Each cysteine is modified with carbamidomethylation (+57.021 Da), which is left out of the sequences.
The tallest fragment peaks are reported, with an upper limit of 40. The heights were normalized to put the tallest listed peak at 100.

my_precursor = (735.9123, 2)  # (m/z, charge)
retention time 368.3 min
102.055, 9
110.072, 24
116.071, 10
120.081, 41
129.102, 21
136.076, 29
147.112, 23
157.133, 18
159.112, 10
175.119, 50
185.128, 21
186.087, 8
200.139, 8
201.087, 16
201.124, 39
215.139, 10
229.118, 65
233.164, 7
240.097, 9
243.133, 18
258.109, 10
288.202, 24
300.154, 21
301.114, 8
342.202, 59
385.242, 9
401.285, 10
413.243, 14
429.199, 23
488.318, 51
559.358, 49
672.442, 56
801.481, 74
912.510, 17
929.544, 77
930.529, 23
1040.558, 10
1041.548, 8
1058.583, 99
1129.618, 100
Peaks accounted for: {"y1+ +R": 175.119, "y2+ +I": 288.202, "y3+ +L": 401.285, "y4+ +S": 488.318, "y5+ +A": 559.358, "y6+ +L": 672.442, "y7+ +E": 801.481, "y8+ +Q": 929.544, "y9+ +E": 1058.583, "y10+ +A": 1129.618, "b2+ +LD": 229.118, "b3+ +I": 342.202, "b4+ +A": 413.243, "y8-NH3+": 912.510, "y9-H2O+": 1040.558, "y9-NH3+": 1041.548, "a2+": 201.124, "a4+": 385.242, "int(IA-CO)": 157.133, "int(IA)": 185.128, "int(AE)": 201.087, "int(EL-CO)": 215.139, "int(EQ-H2O)": 240.097, "int(EL)": 243.133, "int(EQ)": 258.109, "int(DIA)": 300.154, "int(DIAE)": 429.199, "E immonium": 102.055}
Call: LDIAEQELASLIR
Estimated confidence: high
Could also be: -
Calculated monoisotopic mass: 1469.8090 Da | Share of listed intensity explained: 82% | Bonds covered: 11 of 12 | Precursor neutral mass: 1469.810 Da

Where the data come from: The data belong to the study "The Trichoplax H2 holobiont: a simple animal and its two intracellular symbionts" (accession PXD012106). Organism(s): Trichoplax sp. H2. Recorded for this sample: material: whole animals. The peptides result from digestion with trypsin. Instrument: Q Exactive, HCD.